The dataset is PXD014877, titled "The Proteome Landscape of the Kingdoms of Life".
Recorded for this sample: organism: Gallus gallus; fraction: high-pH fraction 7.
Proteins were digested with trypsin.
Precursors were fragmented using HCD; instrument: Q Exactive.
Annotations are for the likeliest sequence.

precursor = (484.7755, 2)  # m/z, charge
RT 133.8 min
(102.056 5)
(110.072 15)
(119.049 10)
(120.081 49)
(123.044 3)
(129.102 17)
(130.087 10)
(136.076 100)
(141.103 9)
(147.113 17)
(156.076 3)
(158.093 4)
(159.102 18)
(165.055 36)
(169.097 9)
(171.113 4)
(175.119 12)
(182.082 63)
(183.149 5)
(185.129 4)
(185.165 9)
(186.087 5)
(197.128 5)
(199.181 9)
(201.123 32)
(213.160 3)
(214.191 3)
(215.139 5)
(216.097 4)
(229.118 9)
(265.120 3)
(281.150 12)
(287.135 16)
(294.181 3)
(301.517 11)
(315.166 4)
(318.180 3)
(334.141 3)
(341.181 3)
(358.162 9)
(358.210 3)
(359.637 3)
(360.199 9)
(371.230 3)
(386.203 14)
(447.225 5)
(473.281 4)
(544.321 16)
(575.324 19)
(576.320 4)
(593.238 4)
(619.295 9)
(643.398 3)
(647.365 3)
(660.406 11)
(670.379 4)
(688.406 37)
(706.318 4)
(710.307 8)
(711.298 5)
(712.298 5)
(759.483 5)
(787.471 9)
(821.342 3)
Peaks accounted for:
| m/z | ion |
|---|---|
| 102.06 | imm. E |
| 120.08 | imm. F |
| 136.08 | imm. Y |
| 171.11 | int GI |
| 182.08 | y1 |
| 185.17 | int IV-CO |
| 213.16 | int IV |
| 214.19 | a2 |
| 281.15 | y2 |
| 318.18 | int FGI |
| 334.14 | int EFG |
| 371.23 | b3 |
| 447.23 | int IEFG |
| 575.32 | b5 |
| 660.41 | a6 |
| 688.41 | b6 |
| 759.48 | a7 |
| 787.47 | b7 |
Hits:
1. KIEFGIVY (confidence 0.95)
Modified residues: none
Calculated monoisotopic mass: 967.5379 Da
Mass error: -1.5 ppm
Bonds covered: 4 of 7
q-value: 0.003
From protein: Inositol-1-monophosphatase (IMPA1, A0A8V0XJA5)
Position in protein: 146-153
Species: Gallus gallus
Stretches of unproven order: K1-E3, F4-G5